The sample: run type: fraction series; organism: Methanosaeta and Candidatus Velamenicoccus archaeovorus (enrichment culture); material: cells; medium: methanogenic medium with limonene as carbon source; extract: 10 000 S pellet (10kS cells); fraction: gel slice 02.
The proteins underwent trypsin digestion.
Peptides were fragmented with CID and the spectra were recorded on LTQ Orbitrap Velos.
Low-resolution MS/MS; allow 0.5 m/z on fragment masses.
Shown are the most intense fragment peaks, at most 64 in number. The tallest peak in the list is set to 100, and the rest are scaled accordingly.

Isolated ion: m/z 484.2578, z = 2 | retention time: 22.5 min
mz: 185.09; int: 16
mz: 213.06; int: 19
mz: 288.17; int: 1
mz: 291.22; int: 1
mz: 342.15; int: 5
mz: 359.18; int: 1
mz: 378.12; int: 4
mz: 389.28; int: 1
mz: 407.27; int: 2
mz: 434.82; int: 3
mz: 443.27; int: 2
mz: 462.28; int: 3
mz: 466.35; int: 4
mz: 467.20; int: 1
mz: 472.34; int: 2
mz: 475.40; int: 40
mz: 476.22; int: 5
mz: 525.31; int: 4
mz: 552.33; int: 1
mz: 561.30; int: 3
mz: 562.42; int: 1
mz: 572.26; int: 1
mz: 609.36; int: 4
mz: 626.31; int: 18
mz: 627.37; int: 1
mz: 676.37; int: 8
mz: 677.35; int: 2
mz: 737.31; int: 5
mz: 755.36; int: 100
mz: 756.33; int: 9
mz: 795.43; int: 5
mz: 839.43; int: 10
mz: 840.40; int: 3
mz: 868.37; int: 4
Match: VIETFSGSK (confidence 0.99)
Modifications: none
Formula: C43H70N10O15
Calculated monoisotopic mass: 966.5022 Da
Error: -1.2 ppm
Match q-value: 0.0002
Order taken from the database: F5-S6, G7-K9
Assignments: 755.36 -> y7; 475.40 -> parent-H2O++; 213.06 -> b2; 626.31 -> y6; 185.09 -> a2; 756.33 -> y7 13C; 342.15 -> b3; 737.31 -> y7-H2O; 525.31 -> y5; 868.37 -> y8; 609.36 -> y6-NH3; 434.82 -> y8++; 677.35 -> b6; 443.27 -> b4; 291.22 -> y3; 572.26 -> b5-H2O; 627.37 -> y6 13C